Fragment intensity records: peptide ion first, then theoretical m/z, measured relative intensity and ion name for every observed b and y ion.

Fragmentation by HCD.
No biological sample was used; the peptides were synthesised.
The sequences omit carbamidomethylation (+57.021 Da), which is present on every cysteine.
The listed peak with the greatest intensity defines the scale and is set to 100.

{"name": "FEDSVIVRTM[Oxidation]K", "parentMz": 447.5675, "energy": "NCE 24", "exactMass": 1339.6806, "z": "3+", "peak_list": [[147.11, 1, "y_1"], [277.12, 18, "b_2"], [294.15, 1, "y_2"], [382.23, 6, "y_6²⁺"], [392.15, 2, "b_3"], [395.20, 1, "y_3"], [431.76, 8, "y_7²⁺"], [475.28, 13, "y_8²⁺"], [479.18, 1, "b_4"], [532.79, 100, "y_9²⁺"], [551.30, 3, "y_4"], [597.31, 51, "y_10²⁺"], [650.37, 13, "y_5"], [763.45, 14, "y_6"], [862.52, 3, "y_7"], [949.55, 1, "y_8"]]}

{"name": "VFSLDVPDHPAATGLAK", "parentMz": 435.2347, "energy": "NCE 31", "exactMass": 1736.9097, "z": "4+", "peak_list": [[147.11, 64, "y_1"], [218.15, 51, "y_2"], [247.14, 100, "b_2"], [331.23, 9, "y_3"], [334.18, 44, "b_3"], [388.26, 11, "y_4"], [433.25, 10, "y_9²⁺"], [539.29, 13, "y_11²⁺"], [562.29, 31, "b_5"], [631.38, 6, "y_7"], [728.43, 15, "y_8"]]}

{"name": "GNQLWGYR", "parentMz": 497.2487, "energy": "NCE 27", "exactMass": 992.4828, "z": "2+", "peak_list": [[172.07, 14, "b_2"], [175.12, 6, "y_1"], [291.15, 4, "y_4²⁺"], [300.13, 31, "b_3"], [338.18, 5, "y_2"], [347.69, 1, "y_5²⁺"], [395.20, 54, "y_3"], [411.72, 4, "y_6²⁺"], [413.21, 9, "b_4"], [468.74, 1, "y_7²⁺"], [581.28, 100, "y_4"], [599.29, 4, "b_5"], [656.32, 1, "b_6"], [694.37, 46, "y_5"], [819.38, 1, "b_7"], [822.43, 17, "y_6"]]}

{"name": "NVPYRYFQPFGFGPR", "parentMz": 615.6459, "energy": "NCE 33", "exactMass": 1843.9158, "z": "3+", "peak_list": [[175.12, 1, "y_1"], [214.12, 7, "b_2"], [329.19, 2, "y_3"], [389.21, 3, "y_7²⁺"], [476.26, 2, "y_4"], [533.28, 10, "y_5"], [680.35, 5, "y_6"], [686.35, 1, "y_11²⁺"], [767.88, 3, "y_12²⁺"], [777.40, 22, "y_7"], [816.41, 100, "y_13²⁺"], [905.46, 2, "y_8"], [940.47, 1, "b_7"], [1052.53, 2, "y_9"], [1068.53, 1, "b_8"], [1215.59, 2, "y_10"]]}

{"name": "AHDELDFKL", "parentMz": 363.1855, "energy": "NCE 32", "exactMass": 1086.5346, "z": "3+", "peak_list": [[132.10, 11, "y_1"], [209.10, 97, "b_2"], [227.09, 2, "b_4²⁺"], [260.20, 56, "y_2"], [324.13, 100, "b_3"], [407.27, 25, "y_3"], [453.17, 82, "b_4"], [522.29, 19, "y_4"], [566.26, 6, "b_5"]]}

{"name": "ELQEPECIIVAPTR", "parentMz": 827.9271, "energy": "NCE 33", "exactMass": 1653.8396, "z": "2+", "peak_list": [[175.12, 3, "y_1"], [243.13, 4, "b_2"], [276.17, 1, "y_2"], [371.19, 13, "b_3"], [373.22, 24, "y_3"], [444.26, 30, "y_4"], [465.27, 1, "y_8²⁺"], [543.32, 18, "y_5"], [578.31, 11, "y_10²⁺"], [597.29, 1, "b_5"], [642.83, 1, "y_11²⁺"], [656.41, 20, "y_6"], [769.49, 8, "y_7"], [886.36, 1, "b_7"], [929.52, 13, "y_8"], [999.45, 1, "b_8"], [1058.57, 6, "y_9"], [1112.53, 1, "b_9"], [1155.62, 100, "y_10"], [1284.66, 18, "y_11"], [1412.72, 3, "y_12"]]}

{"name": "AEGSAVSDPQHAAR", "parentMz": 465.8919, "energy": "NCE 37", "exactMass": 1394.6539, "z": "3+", "peak_list": [[175.12, 8, "y_1"], [201.09, 25, "b_2"], [227.63, 3, "y_4²⁺"], [246.16, 5, "y_2"], [258.11, 5, "b_3"], [291.66, 1, "y_5²⁺"], [317.19, 12, "y_3"], [340.19, 39, "y_6²⁺"], [345.14, 1, "b_4"], [397.70, 4, "y_7²⁺"], [441.21, 11, "y_8²⁺"], [454.25, 23, "y_4"], [490.75, 6, "y_9²⁺"], [526.27, 2, "y_10²⁺"], [569.78, 1, "y_11²⁺"], [582.31, 8, "y_5"], [598.29, 1, "y_12²⁺"], [602.28, 1, "b_7"], [679.36, 100, "y_6"], [794.39, 7, "y_7"], [881.42, 29, "y_8"], [980.49, 5, "y_9"], [1051.53, 1, "y_10"]]}